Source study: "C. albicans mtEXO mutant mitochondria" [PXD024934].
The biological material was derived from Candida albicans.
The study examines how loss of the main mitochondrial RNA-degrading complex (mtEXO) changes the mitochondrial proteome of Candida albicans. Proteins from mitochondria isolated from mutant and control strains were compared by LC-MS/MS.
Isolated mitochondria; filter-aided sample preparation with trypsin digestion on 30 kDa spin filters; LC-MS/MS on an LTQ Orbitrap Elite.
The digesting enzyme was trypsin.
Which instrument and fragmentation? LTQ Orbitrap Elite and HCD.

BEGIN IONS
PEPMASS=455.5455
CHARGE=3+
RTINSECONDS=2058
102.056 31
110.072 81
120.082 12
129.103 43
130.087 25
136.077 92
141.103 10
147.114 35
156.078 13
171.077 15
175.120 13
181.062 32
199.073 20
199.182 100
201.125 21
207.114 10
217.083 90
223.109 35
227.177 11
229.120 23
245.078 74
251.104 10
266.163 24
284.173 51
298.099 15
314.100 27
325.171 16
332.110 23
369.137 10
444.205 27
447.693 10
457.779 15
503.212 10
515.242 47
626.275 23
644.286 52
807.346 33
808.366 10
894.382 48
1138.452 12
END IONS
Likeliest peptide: LIDESYEAC[Carbamidomethyl]HK
Match confidence: very strong
Modifications: carbamidomethylation on C9
Calculated mass: 1363.6078 Da
Bond coverage: 9 of 10
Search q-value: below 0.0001
From protein: AAA family ATPase (AFG3, Q5AJC2)
Ion assignments: 199.182 is a2, 136.077 is imm. Y, 217.083 is internal ES, 110.072 is imm. H, 245.078 is internal DE, 644.286 is y5, 284.173 is y2, 894.382 is y7, 515.242 is y4, 129.103 is y1-H2O, 223.109 is internal SY-CO, 147.114 is y1, 807.346 is y6, 102.056 is imm. E, 444.205 is y3, 314.100 is internal DES-H2O, 130.087 is y1-NH3, 266.163 is y2-H2O, 332.110 is internal DES, 229.120 is internal ID, 626.275 is y10²⁺, 201.125 is internal ID-CO, 199.073 is internal ES-H2O, 298.099 is internal C[Carbamidomethyl]H, 1138.452 is y9, 227.177 is b2, 369.137 is internal AC[Carbamidomethyl]H, 251.104 is internal SY, 447.693 is y7²⁺, 503.212 is y8-H2O²⁺